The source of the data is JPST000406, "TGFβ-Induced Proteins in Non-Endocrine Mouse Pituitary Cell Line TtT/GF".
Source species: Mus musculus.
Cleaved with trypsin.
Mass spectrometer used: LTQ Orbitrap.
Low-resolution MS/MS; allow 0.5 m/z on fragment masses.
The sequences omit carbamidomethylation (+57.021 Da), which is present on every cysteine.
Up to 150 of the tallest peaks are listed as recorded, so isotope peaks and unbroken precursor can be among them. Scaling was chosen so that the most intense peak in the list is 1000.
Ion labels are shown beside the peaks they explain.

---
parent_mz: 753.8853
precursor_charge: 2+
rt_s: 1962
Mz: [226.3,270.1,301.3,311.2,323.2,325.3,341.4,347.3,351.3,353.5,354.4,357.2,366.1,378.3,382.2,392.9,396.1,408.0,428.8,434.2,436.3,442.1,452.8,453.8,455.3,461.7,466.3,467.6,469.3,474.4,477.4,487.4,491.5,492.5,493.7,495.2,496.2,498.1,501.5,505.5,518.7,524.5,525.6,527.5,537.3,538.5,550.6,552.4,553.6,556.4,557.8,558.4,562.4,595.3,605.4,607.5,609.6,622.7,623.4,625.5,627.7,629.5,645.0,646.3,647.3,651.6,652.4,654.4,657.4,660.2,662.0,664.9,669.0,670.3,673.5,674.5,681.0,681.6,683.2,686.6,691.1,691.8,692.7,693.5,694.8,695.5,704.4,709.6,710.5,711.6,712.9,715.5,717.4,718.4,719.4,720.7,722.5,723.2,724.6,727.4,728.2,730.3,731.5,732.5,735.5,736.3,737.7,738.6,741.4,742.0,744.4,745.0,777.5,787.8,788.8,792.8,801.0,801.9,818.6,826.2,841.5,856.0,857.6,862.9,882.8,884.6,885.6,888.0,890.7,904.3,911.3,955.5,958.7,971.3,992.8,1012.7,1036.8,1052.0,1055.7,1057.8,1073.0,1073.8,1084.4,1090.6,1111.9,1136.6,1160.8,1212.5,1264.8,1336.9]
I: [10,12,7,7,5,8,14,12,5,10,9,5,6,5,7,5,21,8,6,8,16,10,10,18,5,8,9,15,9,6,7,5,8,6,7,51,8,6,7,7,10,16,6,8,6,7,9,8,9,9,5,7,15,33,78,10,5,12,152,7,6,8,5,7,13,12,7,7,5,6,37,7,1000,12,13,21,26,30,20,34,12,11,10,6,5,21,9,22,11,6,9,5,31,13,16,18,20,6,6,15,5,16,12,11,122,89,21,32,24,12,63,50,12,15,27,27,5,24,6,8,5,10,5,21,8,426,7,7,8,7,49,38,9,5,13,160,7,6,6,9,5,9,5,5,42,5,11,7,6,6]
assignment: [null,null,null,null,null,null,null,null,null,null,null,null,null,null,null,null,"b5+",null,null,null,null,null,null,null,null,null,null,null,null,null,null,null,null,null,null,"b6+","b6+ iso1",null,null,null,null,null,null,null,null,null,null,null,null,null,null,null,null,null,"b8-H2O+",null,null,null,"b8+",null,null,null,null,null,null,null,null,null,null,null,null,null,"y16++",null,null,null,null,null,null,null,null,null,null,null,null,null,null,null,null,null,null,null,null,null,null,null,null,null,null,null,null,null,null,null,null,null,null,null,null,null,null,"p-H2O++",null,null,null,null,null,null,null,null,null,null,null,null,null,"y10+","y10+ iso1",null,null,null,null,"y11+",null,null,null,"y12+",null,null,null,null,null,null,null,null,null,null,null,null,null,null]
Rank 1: GIPGAVGAPGPAGASGDR
Confidence: 0.99
Modified residues: none; Elemental formula: C63H103N21O22; Error: -1.7 ppm; Backbone bonds with an ion: 5 of 17; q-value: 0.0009; Species: Mus musculus; Order taken from the database: G1-I2, P3-A5, P9-R18